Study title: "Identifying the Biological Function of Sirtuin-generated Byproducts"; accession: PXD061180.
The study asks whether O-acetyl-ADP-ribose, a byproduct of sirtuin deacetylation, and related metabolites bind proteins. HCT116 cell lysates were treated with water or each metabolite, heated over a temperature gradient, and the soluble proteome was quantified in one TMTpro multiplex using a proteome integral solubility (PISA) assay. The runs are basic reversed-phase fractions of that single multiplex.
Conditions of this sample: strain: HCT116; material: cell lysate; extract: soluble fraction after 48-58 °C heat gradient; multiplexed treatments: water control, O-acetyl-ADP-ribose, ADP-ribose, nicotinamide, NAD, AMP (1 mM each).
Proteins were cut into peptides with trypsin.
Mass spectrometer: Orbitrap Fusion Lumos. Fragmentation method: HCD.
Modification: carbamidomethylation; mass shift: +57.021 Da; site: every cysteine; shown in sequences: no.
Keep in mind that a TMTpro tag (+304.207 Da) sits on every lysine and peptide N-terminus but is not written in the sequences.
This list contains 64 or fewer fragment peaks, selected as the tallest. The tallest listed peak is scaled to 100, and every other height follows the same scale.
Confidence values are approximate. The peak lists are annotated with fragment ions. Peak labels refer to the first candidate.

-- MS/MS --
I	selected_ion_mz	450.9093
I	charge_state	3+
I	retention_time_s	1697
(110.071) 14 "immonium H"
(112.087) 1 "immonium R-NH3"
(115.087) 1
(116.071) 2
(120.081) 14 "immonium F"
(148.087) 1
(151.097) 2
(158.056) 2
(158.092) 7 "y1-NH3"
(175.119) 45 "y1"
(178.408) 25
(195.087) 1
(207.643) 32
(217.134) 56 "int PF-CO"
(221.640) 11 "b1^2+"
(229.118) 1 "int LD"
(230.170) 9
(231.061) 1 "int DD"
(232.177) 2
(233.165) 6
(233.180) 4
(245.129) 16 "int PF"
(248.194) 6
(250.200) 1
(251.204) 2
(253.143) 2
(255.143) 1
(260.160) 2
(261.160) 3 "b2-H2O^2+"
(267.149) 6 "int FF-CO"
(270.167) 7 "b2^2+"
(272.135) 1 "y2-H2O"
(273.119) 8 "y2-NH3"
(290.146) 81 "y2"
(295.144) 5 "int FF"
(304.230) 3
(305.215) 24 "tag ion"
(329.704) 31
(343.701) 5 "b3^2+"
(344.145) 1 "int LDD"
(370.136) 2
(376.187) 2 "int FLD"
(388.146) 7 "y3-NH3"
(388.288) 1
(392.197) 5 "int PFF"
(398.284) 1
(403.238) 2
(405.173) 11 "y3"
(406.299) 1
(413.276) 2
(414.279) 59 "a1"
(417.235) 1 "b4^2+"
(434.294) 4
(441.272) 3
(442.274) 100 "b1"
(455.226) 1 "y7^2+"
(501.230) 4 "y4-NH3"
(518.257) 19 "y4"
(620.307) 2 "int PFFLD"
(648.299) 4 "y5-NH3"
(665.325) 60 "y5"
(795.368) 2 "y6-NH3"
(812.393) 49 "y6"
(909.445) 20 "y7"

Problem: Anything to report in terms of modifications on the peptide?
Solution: No, nothing to report.

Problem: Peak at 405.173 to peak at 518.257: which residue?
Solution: The gap equals 113.084 and corresponds to leucine or isoleucine (L/I), which has a residue mass of 113.084.

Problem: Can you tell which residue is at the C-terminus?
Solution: R, that is, arginine.

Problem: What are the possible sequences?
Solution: HPFFLDDR
Confidence in the match: 99%
Not ruled out: -

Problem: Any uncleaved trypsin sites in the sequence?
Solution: It has none.

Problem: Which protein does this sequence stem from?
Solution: Acid ceramidase (ASAH1, Q13510), residues 326 to 333.

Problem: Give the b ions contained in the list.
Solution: b1, b2, b3 and b4.